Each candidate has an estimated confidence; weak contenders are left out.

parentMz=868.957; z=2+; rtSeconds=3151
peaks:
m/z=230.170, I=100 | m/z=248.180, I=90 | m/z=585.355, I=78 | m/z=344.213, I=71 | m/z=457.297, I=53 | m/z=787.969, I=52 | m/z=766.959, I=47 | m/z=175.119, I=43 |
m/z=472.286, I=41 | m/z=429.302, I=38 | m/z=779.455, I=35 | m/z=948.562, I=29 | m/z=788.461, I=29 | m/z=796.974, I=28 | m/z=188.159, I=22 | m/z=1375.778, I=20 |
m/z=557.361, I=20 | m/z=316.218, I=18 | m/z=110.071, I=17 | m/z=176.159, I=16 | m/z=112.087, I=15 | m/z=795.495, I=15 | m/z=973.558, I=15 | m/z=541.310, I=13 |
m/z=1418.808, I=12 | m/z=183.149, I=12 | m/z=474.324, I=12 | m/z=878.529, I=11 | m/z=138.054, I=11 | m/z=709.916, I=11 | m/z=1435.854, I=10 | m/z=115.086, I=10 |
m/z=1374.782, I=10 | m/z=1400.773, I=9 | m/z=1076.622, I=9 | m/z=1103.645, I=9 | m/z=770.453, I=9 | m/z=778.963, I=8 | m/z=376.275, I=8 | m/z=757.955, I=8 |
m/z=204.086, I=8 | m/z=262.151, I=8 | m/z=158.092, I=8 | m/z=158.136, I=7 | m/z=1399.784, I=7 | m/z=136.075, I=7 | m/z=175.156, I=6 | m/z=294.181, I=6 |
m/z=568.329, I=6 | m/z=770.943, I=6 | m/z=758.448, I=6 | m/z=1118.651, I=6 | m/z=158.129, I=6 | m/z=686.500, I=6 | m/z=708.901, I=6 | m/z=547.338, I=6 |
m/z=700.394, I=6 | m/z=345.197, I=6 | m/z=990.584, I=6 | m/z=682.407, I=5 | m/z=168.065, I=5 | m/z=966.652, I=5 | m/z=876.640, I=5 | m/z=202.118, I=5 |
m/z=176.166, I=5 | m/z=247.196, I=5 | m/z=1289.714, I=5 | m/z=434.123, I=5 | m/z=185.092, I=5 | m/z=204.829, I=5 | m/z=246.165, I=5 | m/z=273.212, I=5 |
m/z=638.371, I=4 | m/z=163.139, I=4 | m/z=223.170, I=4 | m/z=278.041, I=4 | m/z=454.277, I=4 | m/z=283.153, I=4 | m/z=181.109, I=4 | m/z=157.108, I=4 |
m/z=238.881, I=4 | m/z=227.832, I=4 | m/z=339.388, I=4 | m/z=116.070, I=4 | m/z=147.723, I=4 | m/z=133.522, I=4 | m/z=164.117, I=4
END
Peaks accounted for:
intact tag: 230.170
b3: 585.355
b1: 344.213
b2: 457.297
y1: 175.119
y4: 472.286
a2: 429.302
a3: 557.361
a1: 316.218
Imm-R-NH3: 112.087
b5: 795.495
y5-H3PO4: 541.310
b6-CH4SO: 878.529
y2: 262.151
y1-NH3: 158.092
b3-NH3: 568.329
b4: 682.407
y4-H2O: 454.277
y1-H2O: 157.108
Rank 1: [+229.1629]-NLQPLM[+15.9949]RS[+79.9663]PISR, probability 99%
Mods: a TMT 6/10/11-plex tag on the N-terminus, oxidation on M6 and phosphorylation on S8; Formula: C68[13C]4H127N21[15N]O23PS; Matched intensity: 42%; Bonds covered: 8 of 11; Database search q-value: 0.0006; Protein's organism: Homo sapiens; Measured neutral mass: 1735.899 Da

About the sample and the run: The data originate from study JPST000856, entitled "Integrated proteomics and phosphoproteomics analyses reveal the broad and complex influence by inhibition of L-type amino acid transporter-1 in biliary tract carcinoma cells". The sample originates from Homo sapiens. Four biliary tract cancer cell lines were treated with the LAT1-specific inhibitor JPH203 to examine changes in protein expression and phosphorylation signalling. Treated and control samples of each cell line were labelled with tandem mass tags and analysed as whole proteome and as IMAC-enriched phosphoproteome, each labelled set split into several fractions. Conditions of this sample: strain: KKU-213; material: biliary tract cancer cells; extract: IMAC phosphopeptide enrichment. The sample was digested using trypsin. Acquisition instrument: Q Exactive.